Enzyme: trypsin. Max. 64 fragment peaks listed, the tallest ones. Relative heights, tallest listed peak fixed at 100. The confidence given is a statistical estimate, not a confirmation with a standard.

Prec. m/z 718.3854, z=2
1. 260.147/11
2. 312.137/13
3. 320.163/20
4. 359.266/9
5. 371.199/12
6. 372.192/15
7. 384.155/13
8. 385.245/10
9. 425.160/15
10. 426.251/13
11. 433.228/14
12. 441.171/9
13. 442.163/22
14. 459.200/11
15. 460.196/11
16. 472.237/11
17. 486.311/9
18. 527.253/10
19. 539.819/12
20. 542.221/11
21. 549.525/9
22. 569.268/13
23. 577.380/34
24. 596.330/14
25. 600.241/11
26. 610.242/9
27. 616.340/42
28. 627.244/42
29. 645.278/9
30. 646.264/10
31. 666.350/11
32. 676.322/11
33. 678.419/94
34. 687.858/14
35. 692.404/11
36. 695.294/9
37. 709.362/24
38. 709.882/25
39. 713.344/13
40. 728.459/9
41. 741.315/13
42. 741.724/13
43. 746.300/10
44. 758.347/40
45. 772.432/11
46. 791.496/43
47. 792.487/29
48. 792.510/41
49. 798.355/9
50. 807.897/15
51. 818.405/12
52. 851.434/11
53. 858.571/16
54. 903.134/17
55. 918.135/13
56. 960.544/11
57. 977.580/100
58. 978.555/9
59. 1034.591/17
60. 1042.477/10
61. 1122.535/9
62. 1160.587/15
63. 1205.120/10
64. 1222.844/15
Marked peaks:
int TAF 320.163
y3+ 359.266
b5-H2O+ 441.171
int GNTW 459.200
y9++ 539.819
y11-H2O++ 616.340
y6+ 678.419
b7-NH3+ 741.315
b7+ 758.347
y7+ 791.496
y8+ 977.580
Possible peptides:
1) GEGNTWLTAFVLK	99%
PTMs: none; Mass error: +3.9 ppm; Neutral mass: 1434.756 Da